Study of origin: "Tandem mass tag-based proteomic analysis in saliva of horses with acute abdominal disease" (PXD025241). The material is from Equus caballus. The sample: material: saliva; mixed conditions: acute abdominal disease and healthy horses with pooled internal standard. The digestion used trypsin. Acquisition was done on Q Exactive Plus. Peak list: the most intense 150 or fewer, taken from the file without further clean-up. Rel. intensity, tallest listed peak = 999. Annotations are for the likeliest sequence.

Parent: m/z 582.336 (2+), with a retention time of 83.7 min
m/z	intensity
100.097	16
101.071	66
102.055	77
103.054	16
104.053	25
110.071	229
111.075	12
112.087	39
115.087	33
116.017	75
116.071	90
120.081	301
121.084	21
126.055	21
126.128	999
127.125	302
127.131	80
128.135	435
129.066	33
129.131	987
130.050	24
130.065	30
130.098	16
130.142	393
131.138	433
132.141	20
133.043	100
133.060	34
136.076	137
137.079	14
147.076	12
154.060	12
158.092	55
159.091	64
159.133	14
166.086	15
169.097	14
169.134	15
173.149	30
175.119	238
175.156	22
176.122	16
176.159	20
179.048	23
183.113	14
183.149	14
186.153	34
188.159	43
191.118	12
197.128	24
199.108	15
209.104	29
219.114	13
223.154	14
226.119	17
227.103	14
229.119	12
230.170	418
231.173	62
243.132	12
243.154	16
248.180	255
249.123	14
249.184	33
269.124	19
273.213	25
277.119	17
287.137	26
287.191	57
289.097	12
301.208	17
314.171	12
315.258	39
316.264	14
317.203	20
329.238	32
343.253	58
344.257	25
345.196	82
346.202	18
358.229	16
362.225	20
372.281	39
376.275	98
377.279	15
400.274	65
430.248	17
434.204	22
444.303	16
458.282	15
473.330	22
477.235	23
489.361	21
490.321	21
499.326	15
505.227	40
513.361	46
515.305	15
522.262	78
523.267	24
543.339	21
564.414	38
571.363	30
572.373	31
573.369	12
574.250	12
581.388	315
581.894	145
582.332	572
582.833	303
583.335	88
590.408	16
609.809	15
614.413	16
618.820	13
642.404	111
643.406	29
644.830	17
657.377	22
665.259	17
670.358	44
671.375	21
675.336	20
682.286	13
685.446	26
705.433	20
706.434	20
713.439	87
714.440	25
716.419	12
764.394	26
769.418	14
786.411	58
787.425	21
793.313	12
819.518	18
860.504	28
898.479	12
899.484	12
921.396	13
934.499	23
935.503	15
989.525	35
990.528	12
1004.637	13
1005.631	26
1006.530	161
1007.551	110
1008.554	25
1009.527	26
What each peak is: 102.055: imm(E); 112.087: imm(R-NH3); 120.081: imm(F); 121.084: imm(F) isotope; 126.128: reporter; 127.125: reporter; 127.131: reporter; 128.135: reporter; 129.131: reporter; 130.142: reporter; 131.138: reporter; 132.141: reporter isotope; 158.092: y1-NH3; 175.119: y1; 176.122: y1 isotope; 230.170: tag ion; 231.173: tag ion isotope; 287.137: y2-NH3; 287.191: b1; 314.171: int IEA; 372.281: a2; 400.274: b2; 434.204: y3-NH3; 513.361: b3; 522.262: y4; 523.267: y4 isotope; 582.332: precursor++; 582.833: precursor++ isotope; 583.335: precursor++ 2nd isotope; 642.404: b4; 643.406: b4 isotope; 685.446: a5; 713.439: b5; 714.440: b5 isotope; 764.394: y6; 860.504: b6
Peptide call: (tmt)-GIIEAFER (0.99)
Monoisotopic mass: 1162.6549 Da
Matched intensity: 62%
Cleavages seen: 7 of 7
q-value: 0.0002
Source protein: Cornulin (CRNN, A0A9L0SJ74)
Organism: Equus caballus
Stretches of unproven order: none